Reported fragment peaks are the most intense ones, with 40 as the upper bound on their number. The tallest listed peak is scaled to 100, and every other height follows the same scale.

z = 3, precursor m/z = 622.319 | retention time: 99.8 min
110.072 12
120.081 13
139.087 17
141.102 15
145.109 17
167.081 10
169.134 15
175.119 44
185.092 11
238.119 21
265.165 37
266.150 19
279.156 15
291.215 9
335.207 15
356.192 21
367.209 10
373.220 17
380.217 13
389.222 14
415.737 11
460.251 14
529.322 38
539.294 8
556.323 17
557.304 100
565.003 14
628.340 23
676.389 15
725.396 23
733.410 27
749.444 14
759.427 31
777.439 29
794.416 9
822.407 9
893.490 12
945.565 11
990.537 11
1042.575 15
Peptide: [+144.1021]-RIDFTPVS[+79.9663]PAPSPTR - very strong, 99%
Modified residues: an iTRAQ 4-plex tag on the N-terminus and phosphorylation on S8; Molecular formula: C77[13C]3H130N22[15N]O26P; Calculated mass: 1863.9366 Da; Share of listed intensity explained: 74%; Backbone bonds with an ion: 9 of 14; Protein match: PABIR family member 2 (Pabir2, Q6NZE7); Protein positions: 108-122
Ions assigned: 175.119 -> y1, 373.220 -> y3, 460.251 -> y4, 557.304 -> y5, 279.156 -> y5^2, 628.340 -> y6, 725.396 -> y7, 529.322 -> b3, 265.165 -> b3^2, 676.389 -> b4, 777.439 -> b5, 389.222 -> b5^2, 356.192 -> y3-NH3, 539.294 -> y5-H2O, 794.416 -> y8-H3PO4, 893.490 -> y9-H3PO4, 990.537 -> y10-H3PO4, 759.427 -> b5-H2O, 380.217 -> b5-H2O^2, 1042.575 -> b8-H3PO4, 749.444 -> a5, 167.081 -> internal PS-H2O, 185.092 -> internal PS, 266.150 -> internal PAP, 120.081 -> immonium F, 145.109 -> cleaved tag

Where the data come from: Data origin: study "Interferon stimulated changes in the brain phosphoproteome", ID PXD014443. The sample was obtained from Mus musculus. Recorded for this sample: material: primary astrocytes; extract: singly phosphorylated peptides; fraction: 2. Enzyme: trypsin. The instrument used was Q Exactive.